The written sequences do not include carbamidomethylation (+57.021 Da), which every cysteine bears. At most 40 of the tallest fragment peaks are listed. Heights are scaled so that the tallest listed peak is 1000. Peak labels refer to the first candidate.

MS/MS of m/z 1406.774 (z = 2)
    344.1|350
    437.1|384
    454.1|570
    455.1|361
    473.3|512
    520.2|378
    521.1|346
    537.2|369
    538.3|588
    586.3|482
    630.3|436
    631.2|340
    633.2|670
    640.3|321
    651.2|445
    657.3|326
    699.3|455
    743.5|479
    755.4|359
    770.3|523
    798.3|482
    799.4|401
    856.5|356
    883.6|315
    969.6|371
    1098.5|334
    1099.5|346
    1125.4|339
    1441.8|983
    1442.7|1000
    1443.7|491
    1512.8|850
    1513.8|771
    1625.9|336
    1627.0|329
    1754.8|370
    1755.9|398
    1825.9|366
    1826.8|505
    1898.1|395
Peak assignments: -
Best match: none found
Precursor neutral mass: 2811.533 Da

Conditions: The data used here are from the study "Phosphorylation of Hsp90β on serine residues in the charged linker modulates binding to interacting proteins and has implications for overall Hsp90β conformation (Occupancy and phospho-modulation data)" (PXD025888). Sample organism: Homo sapiens. Instrument: Orbitrap Fusion. Fragment tolerance: 0.5 m/z.